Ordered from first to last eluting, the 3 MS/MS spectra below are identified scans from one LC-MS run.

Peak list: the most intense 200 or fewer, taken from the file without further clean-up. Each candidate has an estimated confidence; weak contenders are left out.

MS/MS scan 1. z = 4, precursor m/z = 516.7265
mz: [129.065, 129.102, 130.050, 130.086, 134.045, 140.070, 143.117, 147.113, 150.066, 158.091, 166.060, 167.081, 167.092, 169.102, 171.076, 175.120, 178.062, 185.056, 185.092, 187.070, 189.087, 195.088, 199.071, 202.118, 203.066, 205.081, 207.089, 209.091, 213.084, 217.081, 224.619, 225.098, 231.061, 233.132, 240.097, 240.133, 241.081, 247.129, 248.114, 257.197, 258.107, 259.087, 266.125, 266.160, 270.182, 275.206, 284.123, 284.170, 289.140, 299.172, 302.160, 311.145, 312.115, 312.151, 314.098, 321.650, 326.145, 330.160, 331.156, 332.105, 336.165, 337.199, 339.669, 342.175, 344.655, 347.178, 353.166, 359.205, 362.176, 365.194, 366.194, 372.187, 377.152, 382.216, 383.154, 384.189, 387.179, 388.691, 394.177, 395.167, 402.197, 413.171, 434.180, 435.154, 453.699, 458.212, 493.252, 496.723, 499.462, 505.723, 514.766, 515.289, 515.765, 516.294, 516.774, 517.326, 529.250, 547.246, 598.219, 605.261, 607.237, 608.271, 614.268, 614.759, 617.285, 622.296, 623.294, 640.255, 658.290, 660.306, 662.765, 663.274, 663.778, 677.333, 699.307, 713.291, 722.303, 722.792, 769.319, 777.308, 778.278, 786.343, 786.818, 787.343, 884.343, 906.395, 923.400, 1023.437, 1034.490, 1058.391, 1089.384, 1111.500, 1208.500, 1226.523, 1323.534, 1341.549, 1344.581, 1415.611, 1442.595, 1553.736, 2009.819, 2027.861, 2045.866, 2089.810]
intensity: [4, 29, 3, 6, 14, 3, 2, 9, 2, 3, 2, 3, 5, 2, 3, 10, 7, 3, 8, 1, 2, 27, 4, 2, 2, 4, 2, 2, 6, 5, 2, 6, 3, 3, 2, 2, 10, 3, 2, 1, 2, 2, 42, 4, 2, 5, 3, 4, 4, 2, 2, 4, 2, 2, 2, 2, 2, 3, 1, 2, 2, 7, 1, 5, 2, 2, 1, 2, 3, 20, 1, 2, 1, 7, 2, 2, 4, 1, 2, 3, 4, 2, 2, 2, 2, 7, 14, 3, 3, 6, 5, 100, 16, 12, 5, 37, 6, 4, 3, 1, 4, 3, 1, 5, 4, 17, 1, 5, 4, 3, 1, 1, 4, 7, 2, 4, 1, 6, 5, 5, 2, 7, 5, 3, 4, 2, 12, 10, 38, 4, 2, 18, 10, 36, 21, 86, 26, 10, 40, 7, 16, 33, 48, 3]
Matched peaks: y(1) (147.113), y(2) (284.170), y(3) (387.179), y(4) (458.212), y(5) (529.250), y(6) (658.290), y(7) (786.343), y(8) (923.400), y(9)^2+ (505.723), y(10) (1111.500), y(11) (1226.523), y(12) (1341.549), y(13) (1442.595), b(2) (195.088), b(3) (266.125), b(4) (365.194), b(5) (493.252), b(5)^2+ (247.129), b(6) (622.296), b(7)^2+ (362.176), y(1)-H2O (129.102), y(1)-NH3 (130.086), y(2)-H2O (266.160), y(7)-NH3 (769.319), y(8)-NH3 (906.395), y(8)-NH3^2+ (453.699), y(9)-H2O^2+ (496.723), y(10)-H2O^2+ (547.246), y(11)-H2O (1208.500), y(12)-H2O (1323.534), y(12)-NH3^2+ (662.765), y(13)-NH3^2+ (713.291), y(14)-H2O^2+ (777.308), b(3)-H2O (248.114), b(4)-H2O (347.178), b(6)-NH3 (605.261), b(7)-H2O^2+ (353.166), a(2) (167.092), a(4) (337.199), TS-H2O internal (171.076), TS internal (189.087), TD-H2O internal (199.071), DD-CO internal (203.066), SH-H2O internal (207.089), TD internal (217.081), SH internal (225.098), DD internal (231.061), QE-H2O internal (240.097), QE internal (258.107), AVQ internal (299.172), ACH internal (312.115), TSH internal (326.145), HQE internal (395.167), b(4) iso1 (366.194), b(6) iso1 (623.294), y(7) iso1 (787.343)
Interpretation: GHAVQETDDTSHQEAACHK
Probability: 99%
Could also be: none in contention

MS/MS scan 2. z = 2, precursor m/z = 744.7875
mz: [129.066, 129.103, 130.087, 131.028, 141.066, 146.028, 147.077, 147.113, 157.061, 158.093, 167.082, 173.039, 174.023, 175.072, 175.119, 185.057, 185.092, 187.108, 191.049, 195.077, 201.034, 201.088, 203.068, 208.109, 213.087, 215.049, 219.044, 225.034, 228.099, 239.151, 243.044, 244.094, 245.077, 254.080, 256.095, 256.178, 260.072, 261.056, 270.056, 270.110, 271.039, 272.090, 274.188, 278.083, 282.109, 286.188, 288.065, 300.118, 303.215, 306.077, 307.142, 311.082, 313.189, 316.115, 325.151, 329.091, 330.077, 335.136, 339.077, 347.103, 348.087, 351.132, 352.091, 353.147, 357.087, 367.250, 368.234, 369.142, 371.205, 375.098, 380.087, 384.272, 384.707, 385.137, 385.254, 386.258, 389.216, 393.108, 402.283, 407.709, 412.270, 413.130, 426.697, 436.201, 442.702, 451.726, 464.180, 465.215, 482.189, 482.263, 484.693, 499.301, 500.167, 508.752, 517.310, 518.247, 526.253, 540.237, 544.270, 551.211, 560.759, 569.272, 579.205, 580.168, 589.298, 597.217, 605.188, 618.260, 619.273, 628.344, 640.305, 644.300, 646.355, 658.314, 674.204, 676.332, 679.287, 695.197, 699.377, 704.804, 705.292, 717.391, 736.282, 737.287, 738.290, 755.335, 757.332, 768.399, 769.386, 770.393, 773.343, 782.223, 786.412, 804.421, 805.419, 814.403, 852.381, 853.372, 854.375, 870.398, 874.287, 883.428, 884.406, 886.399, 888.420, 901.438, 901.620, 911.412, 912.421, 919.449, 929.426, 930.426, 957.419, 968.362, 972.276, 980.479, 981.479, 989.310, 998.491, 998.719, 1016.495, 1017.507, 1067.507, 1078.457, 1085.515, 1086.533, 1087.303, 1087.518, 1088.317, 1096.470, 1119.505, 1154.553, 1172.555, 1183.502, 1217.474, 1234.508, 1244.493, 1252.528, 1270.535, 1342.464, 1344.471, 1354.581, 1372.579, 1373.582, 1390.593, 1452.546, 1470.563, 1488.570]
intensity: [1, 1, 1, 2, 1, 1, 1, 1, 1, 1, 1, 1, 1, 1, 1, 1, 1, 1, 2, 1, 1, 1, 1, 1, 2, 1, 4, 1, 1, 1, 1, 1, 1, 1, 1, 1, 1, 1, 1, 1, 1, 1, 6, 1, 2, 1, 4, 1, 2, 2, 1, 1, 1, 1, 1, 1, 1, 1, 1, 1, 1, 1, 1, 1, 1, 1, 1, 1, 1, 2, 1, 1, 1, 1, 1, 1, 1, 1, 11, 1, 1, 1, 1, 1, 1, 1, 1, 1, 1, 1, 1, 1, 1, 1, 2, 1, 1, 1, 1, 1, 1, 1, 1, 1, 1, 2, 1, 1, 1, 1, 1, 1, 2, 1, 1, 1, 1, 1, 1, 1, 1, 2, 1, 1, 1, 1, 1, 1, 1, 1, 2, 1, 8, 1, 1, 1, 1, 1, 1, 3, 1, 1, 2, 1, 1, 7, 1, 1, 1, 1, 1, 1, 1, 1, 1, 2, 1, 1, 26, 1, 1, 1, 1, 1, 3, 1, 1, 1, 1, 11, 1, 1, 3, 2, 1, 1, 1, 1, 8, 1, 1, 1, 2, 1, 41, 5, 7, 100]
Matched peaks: y(1) (147.113), y(2) (303.215), y(3) (402.283), y(4) (517.310), y(5) (646.355), y(6) (717.391), y(7)^2+ (442.702), y(9) (1096.470), y(10) (1183.502), y(11) (1270.535), b(2) (219.044), b(3) (306.077), b(4) (393.108), b(6) (605.188), b(9) (972.276), b(10) (1087.303), b(12) (1342.464), y(1)-H2O (129.103), y(1)-NH3 (130.087), y(2)-NH3 (286.188), y(3)-H2O (384.272), y(3)-NH3 (385.254), y(4)-H2O (499.301), y(5)-H2O (628.344), y(6)-H2O (699.377), y(7)-H3PO4 (786.412), y(8)-H3PO4 (901.438), y(9)-H3PO4 (998.491), y(9)-H2O (1078.457), y(11)-H3PO4 (1172.555), y(11)-H2O (1252.528), y(12)-H3PO4^2+ (644.300), b(2)-H2O (201.034), b(3)-H2O (288.065), b(4)-H2O (375.098), b(7)-H3PO4 (674.204), b(9)-H3PO4 (874.287), b(10)-H3PO4 (989.310), b(12)-H3PO4 (1244.493), a(2) (191.049), a(3) (278.083), parent-NH3^2+ (736.282), parent (1488.570), SPD-H2O internal (282.109), SPD internal (300.118), AED internal (316.115), DVR internal (371.205), PDS[Phospho] internal (380.087), PDS[Phospho]AE internal (580.168), PDS[Phospho]AED internal (695.197), y(3)-NH3 iso1 (386.258)
Interpretation: CDSSPDS[Phospho]AEDVRK
Probability: 98%
Could also be: none in contention

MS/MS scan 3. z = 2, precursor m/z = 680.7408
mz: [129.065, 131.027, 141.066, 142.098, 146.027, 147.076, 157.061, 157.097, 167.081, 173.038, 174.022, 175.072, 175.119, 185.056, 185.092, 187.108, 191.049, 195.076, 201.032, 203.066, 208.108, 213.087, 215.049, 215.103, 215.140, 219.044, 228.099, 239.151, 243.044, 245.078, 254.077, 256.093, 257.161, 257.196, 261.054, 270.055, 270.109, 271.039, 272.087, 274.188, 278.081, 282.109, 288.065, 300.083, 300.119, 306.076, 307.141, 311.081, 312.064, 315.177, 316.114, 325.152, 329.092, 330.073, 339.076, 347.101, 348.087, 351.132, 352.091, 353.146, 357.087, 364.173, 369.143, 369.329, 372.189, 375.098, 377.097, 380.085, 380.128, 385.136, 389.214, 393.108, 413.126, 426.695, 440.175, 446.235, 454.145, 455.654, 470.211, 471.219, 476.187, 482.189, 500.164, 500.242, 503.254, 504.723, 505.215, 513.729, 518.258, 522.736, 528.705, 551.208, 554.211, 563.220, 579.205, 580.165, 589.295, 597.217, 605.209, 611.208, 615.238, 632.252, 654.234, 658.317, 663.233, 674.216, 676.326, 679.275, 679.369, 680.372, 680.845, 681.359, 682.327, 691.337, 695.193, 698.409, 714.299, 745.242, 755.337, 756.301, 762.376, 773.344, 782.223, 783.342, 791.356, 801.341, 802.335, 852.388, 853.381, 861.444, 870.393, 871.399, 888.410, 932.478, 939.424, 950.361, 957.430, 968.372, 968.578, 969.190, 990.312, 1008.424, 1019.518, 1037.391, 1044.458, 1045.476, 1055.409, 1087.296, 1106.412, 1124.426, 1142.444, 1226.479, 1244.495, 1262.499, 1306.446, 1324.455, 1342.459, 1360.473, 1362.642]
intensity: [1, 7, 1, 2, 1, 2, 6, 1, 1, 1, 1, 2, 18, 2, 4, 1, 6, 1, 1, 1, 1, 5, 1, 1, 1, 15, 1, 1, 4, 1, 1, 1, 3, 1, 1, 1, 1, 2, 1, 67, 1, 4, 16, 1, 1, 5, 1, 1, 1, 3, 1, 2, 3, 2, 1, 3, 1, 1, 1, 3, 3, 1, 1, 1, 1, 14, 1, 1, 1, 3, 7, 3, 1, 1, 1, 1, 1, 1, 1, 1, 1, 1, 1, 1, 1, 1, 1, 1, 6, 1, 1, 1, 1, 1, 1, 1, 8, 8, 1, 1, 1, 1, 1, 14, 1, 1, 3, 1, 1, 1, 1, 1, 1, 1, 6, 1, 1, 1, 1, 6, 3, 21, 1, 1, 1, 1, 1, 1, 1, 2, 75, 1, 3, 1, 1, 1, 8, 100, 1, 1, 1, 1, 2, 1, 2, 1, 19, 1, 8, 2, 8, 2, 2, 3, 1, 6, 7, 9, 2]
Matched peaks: y(1) (175.119), y(2) (274.188), y(3) (389.214), y(4) (518.258), y(5) (589.295), y(6) (756.301), y(8) (968.372), y(9) (1055.409), y(10) (1142.444), b(2) (219.044), b(3) (306.076), b(4) (393.108), b(10) (1087.296), y(2)-NH3 (257.161), y(3)-NH3 (372.189), y(4)-H2O (500.242), y(6)-H3PO4 (658.317), y(7)-H3PO4 (773.344), y(8)-H3PO4 (870.393), y(8)-H2O (950.361), y(9)-H3PO4 (957.430), y(9)-H2O (1037.391), y(10)-H3PO4 (1044.458), y(10)-H2O (1124.426), y(10)-H3PO4^2+ (522.736), b(2)-H2O (201.032), b(3)-H2O (288.065), b(4)-H2O (375.098), b(7)-H3PO4 (674.216), b(8)-H3PO4 (745.242), a(2) (191.049), a(3) (278.081), parent (1360.473), SS-CO internal (147.076), SS-H2O internal (157.061), SP-CO internal (157.097), SP-H2O internal (167.081), SS internal (175.072), DS-H2O internal (185.056), SP internal (185.092), DV-CO internal (187.108), DS internal (203.066), PD internal (213.087), DV internal (215.103), ED internal (245.078), SPD-H2O internal (282.109), SPD internal (300.119), AED internal (316.114), PDS[Phospho] internal (380.085), PDS[Phospho]AE internal (580.165), PDS[Phospho]AED internal (695.193), y(8)-H3PO4 iso1 (871.399)
Interpretation: CDSSPDS[Phospho]AEDVR
Probability: 99%
Could also be: none in contention

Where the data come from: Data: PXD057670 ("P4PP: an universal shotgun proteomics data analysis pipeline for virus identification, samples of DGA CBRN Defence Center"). A shotgun proteomics data analysis pipeline and database were developed to identify human-infectious virus species from proteomic data. For evaluation, supernatants of Vero cell cultures infected with three Togaviridae (Rio Negro, Sindbis and Pixuna virus) and a negative sample were analysed. Culture supernatant lysed in LDS buffer with beta-mercaptoethanol, heated, sonicated, bead-disrupted; proteins bound to Sera-Mag beads (SP3), ethanol-washed, on-bead trypsin digestion 15 min at 50°C; LC-MS/MS on Q Exactive. The sample: strain: Vero; material: cell culture supernatant; extract: SP3 bead-based trypsin digest. Enzymatic digestion was performed using trypsin. Instrument used: Q Exactive.